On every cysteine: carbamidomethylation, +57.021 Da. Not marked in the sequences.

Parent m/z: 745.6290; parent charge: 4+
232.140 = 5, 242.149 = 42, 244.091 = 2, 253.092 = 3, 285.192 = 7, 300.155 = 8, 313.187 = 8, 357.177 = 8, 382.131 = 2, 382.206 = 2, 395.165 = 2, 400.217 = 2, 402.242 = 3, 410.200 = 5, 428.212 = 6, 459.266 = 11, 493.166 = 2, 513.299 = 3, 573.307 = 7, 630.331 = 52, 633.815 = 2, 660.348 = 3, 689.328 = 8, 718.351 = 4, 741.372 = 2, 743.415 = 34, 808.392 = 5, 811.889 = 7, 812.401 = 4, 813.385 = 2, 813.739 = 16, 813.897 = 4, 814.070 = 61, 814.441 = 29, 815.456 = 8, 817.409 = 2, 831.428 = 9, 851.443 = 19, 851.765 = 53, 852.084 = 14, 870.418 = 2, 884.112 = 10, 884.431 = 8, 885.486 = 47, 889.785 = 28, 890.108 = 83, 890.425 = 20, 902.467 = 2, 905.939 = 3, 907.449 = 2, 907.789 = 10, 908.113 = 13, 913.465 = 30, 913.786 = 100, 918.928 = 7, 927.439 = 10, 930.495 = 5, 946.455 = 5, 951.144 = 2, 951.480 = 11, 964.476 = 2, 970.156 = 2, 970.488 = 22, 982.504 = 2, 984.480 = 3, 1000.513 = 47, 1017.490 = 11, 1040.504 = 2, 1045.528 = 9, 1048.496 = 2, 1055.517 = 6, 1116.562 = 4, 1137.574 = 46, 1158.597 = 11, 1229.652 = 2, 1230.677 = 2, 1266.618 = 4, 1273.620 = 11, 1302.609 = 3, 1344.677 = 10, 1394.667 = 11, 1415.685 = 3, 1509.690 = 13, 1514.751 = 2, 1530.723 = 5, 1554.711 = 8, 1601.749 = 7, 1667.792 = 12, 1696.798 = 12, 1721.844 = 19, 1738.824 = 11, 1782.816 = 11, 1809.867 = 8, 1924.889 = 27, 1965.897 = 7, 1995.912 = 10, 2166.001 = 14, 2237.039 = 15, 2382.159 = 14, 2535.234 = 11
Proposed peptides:
1. AGLADLGFRIEDVIDQEHDAALGNGGLGR | 99%
Mods: none | Chemical formula: C127H203N39O44 | Calculated mass: 2978.4846 Da | Precursor mass error: +0.8 ppm | Intensity explained: 46% | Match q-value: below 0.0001 | Source protein: Alpha-1,4 glucan phosphorylase (SMACR_09126, A0A8S8ZGG3) | Protein's organism: Sordaria macrospora
Peaks accounted for: 232.14 = y2, 242.15 = b3, 244.09 = int(DQ), 253.09 = int(HD), 285.19 = a4, 300.16 = int(LAD), 313.19 = b4, 357.18 = int(IDQ), 382.13 = int(EHD), 395.17 = int(QEH), 400.22 = a5, 402.24 = y4, 410.20 = b5-H2O, 428.21 = b5, 459.27 = y5, 573.31 = y6, 630.33 = y7, 633.82 = y13++, 689.33 = y14-NH3++, 741.37 = precursor-NH3++++, 743.42 = y8, 811.89 = y16++, 813.74 = y23+++, 814.44 = y9, 851.44 = y24+++, 885.49 = y10, 889.79 = y25+++, 913.47 = y26+++, 918.93 = y18++, 951.14 = y27+++, 970.16 = y28+++, 982.50 = y11-H2O, 1000.51 = y11, 1137.57 = y12, 1266.62 = y13, 1394.67 = y14, 1509.69 = y15, 1721.84 = y17, 1965.90 = y19, 2237.04 = b21, 2382.16 = y22, 2535.23 = y24-NH3

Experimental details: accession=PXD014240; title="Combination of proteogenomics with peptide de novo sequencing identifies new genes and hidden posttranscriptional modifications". organism=Sordaria macrospora. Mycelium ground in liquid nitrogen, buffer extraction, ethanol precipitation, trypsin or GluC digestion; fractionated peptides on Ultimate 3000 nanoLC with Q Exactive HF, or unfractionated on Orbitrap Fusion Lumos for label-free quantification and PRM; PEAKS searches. Conditions of this sample: strain: R19027 (wild type); genotype: wild type; genome: PRJNA391581; material: mycelium; time: 7 days; medium: BMM liquid medium; method: trypsin digestion, pH 8. The proteins had been digested by trypsin.